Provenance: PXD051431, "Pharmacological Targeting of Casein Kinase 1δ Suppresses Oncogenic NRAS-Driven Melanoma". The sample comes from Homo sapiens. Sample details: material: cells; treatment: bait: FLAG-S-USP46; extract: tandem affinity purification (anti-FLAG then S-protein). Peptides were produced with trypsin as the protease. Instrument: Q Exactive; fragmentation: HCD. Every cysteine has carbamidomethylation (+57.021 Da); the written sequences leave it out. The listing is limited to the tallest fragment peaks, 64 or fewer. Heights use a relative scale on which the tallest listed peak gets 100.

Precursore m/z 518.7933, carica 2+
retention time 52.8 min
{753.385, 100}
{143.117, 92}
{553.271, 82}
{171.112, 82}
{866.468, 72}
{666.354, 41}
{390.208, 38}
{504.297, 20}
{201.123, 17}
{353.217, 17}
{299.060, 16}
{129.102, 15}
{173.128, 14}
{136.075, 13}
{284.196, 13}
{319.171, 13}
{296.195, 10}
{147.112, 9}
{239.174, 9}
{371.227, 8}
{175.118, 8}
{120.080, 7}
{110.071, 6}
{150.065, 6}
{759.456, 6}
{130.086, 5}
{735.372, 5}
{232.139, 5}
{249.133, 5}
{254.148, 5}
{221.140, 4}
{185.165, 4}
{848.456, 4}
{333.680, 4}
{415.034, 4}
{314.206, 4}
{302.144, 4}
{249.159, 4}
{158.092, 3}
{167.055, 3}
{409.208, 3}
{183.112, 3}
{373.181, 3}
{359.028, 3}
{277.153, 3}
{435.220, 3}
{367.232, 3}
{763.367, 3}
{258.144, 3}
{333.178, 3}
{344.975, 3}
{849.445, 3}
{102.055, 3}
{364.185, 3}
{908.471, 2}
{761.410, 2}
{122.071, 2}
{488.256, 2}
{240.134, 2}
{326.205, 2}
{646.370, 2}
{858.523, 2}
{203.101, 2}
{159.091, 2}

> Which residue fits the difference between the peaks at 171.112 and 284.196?
The gap amounts to 113.084; the matching residue is leucine or isoleucine (L/I) at residue mass 113.084.

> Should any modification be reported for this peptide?
No.

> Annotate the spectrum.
[(175.118, "y1+ +R"), (232.139, "y2+ +G"), (319.171, "y3+ +S"), (390.208, "y4+ +A"), (553.271, "y5+ +Y"), (666.354, "y6+ +L"), (333.680, "y6++"), (753.385, "y7+ +S"), (866.468, "y8+ +L"), (171.112, "b2+ +AV"), (284.196, "b3+ +L"), (371.227, "b4+ +S"), (158.092, "y1-NH3+"), (302.144, "y3-NH3+"), (373.181, "y4-NH3+"), (735.372, "y7-H2O+"), (848.456, "y8-H2O+"), (849.445, "y8-NH3+"), (353.217, "b4-H2O+"), (143.117, "a2+"), (173.128, "int(LS-CO)"), (183.112, "int(LS-H2O)"), (201.123, "int(LS)"), (249.159, "int(LY-CO)"), (277.153, "int(LY)"), (296.195, "int(LSL-H2O)"), (314.206, "int(LSL)"), (364.185, "int(SLY)"), (435.220, "int(SLYA)"), (136.075, "immonium Y")]

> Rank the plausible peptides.
AVLSLYASGR, probability 99%

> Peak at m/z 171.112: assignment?
m/z 171.112 is due to b2+, that is, the first 2 residues (AV), charge 1+.